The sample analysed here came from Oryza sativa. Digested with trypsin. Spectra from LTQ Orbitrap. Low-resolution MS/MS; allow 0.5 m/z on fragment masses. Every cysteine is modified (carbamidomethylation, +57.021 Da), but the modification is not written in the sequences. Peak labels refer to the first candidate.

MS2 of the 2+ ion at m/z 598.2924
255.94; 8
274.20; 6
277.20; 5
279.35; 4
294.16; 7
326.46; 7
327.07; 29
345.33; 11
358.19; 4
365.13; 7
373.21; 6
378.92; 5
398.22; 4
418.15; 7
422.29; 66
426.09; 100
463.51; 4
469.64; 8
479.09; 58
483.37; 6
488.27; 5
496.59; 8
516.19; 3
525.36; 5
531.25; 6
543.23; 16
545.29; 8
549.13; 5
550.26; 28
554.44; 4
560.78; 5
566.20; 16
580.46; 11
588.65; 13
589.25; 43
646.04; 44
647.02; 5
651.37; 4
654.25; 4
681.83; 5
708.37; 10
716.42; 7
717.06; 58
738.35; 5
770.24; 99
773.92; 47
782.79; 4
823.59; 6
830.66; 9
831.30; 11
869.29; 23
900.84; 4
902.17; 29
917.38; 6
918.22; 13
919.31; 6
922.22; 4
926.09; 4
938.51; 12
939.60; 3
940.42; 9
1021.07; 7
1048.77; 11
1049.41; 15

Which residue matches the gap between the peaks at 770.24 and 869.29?
The gap is 99.05, which matches valine (V), residue mass 99.07.

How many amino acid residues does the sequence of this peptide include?
A total of 13 residues.

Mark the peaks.
* 294.16 = y2
* 365.13 = y3
* 422.29 = y4
* 479.09 = y5
* 550.26 = y6
* 770.24 = y8
* 869.29 = y9
* 940.42 = y10
* 255.94 = b3
* 327.07 = b4
* 426.09 = b5
* 646.04 = b7
* 717.06 = b8
* 831.30 = b10
* 902.17 = b11
* 1049.41 = b12
* 398.22 = a5
* 647.02 = b7 13C

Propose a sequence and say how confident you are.
(ac)-AAAAVYGAGGAM(ox)K
P(correct): 99%

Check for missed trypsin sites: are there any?
Missed sites: 0.

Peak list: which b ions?
b3, b4, b5, b7, b8, b10, b11 and b12.

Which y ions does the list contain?
y2, y3, y4, y5, y6, y8, y9 and y10.